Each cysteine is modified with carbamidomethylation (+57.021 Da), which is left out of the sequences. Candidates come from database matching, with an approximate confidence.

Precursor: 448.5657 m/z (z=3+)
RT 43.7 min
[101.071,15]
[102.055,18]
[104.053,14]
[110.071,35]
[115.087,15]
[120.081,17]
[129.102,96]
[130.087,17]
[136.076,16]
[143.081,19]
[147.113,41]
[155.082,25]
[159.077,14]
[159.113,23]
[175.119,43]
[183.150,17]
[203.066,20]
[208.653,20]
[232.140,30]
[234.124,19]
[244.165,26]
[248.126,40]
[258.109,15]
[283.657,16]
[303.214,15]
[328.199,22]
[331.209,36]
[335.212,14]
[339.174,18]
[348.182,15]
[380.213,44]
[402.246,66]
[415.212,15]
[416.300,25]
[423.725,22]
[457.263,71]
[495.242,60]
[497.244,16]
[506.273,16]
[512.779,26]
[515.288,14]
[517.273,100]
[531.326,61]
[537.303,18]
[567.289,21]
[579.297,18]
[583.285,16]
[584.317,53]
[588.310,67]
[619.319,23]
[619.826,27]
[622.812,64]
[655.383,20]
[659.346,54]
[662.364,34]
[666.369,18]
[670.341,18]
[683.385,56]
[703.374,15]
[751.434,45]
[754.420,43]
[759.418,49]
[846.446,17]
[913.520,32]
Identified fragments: 147.113 (y1 +K), 244.165 (y2 +P), 703.374 (y6), 913.520 (y8 +PL), 457.263 (y8^2), 579.297 (y10^2 +DE), 622.812 (y11^2 +S), 129.102 (y1-18), 130.087 (y1-17), 512.779 (y9-18^2), 159.113 (a2), 102.055 (immonium E), 104.053 (immonium M)
Match: VSDEPLMKEAPK (prob. 99%)
Calculated monoisotopic mass: 1342.6803 Da
Precursor error: -3.7 ppm
Explained intensity: 23%
Cleavages seen: 6 of 11
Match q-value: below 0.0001
Precursor neutral mass: 1342.675 Da
Further peaks fit a co-eluting peptide: QLRDAVAADAVGR (3+, m/z 447.91): 175.119 (y1), 232.140 (y2), 331.209 (y3), 402.246 (y4), 517.273 (y5), 584.317 (b5), 588.310 (y6), 659.346 (y7), 683.385 (b6), 754.420 (b7)

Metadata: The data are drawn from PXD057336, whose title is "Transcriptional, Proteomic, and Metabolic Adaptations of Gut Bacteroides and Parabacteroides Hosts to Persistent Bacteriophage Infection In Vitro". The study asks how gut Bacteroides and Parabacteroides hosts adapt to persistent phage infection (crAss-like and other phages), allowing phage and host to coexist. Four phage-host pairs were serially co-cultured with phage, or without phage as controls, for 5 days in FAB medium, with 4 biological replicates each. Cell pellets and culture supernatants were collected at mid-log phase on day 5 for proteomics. Digestion enzyme: trypsin. MS instrument: Orbitrap Exploris 480 | fragmentation: HCD.